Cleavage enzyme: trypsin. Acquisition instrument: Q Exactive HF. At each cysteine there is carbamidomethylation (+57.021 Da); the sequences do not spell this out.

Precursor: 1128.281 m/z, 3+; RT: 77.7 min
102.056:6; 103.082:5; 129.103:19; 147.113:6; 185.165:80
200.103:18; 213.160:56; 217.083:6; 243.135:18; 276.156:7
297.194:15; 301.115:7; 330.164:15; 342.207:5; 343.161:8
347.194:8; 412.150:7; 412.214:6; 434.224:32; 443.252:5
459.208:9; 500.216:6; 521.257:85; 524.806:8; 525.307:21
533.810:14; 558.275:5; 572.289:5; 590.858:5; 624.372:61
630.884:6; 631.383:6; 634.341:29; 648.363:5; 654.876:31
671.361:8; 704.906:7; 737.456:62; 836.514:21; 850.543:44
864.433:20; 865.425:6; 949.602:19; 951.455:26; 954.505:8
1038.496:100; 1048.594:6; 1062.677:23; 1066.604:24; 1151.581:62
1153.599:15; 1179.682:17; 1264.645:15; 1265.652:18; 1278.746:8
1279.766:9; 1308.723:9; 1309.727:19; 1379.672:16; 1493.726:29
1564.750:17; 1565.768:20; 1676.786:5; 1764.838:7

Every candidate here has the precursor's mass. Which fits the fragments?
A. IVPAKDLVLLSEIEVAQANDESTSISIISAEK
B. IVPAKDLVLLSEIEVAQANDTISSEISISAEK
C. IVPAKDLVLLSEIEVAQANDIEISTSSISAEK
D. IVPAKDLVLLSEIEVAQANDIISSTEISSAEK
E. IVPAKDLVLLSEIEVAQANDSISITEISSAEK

D
Series b and y, matched ions: 17 for A, 16 for B, 17 for C, 21 for D and 18 for E.

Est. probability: 99%
Ion assignments: [(102.06, "Imm-E"), (129.10, "y1-H2O"), (147.11, "y1"), (185.17, "a2"), (200.10, "internal AQ"), (213.16, "b2"), (217.08, "internal SE"), (243.14, "internal EI"), (276.16, "y2"), (297.19, "internal PAK"), (301.12, "internal AND"), (330.16, "y3-NH3"), (343.16, "internal NDI"), (347.19, "y3"), (434.22, "y4"), (443.25, "internal LLSE"), (459.21, "internal SEIE"), (521.26, "y5"), (525.31, "internal PAKDL"), (624.37, "b6"), (630.88, "b12-H2O++"), (631.38, "b12-NH3++"), (634.34, "y6"), (737.46, "b7"), (836.51, "b8"), (864.43, "y8"), (949.60, "b9"), (951.46, "y9"), (1038.50, "y10"), (1062.68, "b10"), (1151.58, "y11"), (1264.65, "y12"), (1265.65, "y24-NH3++"), (1278.75, "b12"), (1379.67, "y13"), (1493.73, "y14"), (1564.75, "y15")]